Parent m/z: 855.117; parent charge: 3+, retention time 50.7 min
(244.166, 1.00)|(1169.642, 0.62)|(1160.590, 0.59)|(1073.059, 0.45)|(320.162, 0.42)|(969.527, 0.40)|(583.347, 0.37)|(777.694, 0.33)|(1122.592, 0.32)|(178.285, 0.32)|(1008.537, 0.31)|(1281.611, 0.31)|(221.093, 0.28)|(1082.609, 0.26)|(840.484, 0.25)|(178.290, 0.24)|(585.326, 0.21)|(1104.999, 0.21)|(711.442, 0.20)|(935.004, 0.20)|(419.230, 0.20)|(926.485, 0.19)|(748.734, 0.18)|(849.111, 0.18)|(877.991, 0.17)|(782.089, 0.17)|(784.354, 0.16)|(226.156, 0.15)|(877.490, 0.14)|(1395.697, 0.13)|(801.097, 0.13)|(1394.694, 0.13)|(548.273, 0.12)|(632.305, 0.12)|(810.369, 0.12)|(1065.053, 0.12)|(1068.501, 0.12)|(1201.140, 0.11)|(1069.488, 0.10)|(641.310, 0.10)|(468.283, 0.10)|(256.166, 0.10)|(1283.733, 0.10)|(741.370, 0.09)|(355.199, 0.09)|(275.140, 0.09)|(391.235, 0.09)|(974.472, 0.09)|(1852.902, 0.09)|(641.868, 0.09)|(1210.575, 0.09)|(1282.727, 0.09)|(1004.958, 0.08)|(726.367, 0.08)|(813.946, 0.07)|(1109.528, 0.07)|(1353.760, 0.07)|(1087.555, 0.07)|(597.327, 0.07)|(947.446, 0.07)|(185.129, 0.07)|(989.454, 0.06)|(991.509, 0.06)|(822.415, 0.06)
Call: YGVVEFDKNGTAISLEEKPLEPK 0.99
Molecular formula: C116H183N27O38
Cleavages seen: 16 of 22
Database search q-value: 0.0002
Protein: Glucose-1-phosphate thymidylyltransferase 1 (rfbA, P37744)
Location: 146-168
Annotation: 244.166 (y(2)), 1169.642 (y(10)), 1160.590 (b(21)²⁺), 1073.059 (y(19)²⁺), 320.162 (b(3)), 969.527 (y(8)), 583.347 (y(5)), 1122.592 (y(20)²⁺), 1008.537 (y(18)²⁺), 1281.611 (b(12)), 221.093 (b(2)), 1082.609 (y(9)), 840.484 (y(7)), 585.326 (y(10)²⁺), 711.442 (y(6)), 935.004 (y(17)²⁺), 419.230 (b(4)), 926.485 (y(17)-NH3²⁺), 748.734 (y(20)³⁺), 849.111 (prec-H2O³⁺), 877.991 (y(16)²⁺ iso1), 226.156 (y(2)-H2O), 877.490 (y(16)²⁺), 1395.697 (b(13) iso1), 1394.694 (b(13)), 548.273 (b(5)), 632.305 (b(12)-H2O²⁺), 810.369 (b(7)), 641.310 (b(12)²⁺), 468.283 (y(4)-H2O), 256.166 (GVV internal), 1283.733 (y(11) iso1), 741.370 (b(14)²⁺), 355.199 (y(3)-H2O), 391.235 (a(4)), 1852.902 (b(17)), 641.868 (y(11)²⁺), 1210.575 (b(11)), 1282.727 (y(11)), 1109.528 (b(10)), 1353.760 (y(12)), 1087.555 (b(20)-NH3²⁺), 185.129 (AI internal)

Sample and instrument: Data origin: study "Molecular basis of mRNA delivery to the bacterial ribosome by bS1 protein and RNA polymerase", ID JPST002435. The biological source of the sample is Escherichia coli. Conditions of this sample: fraction: peptide SEC fraction 8. The protease here was trypsin. Which instrument and fragmentation? Orbitrap Fusion Lumos and HCD.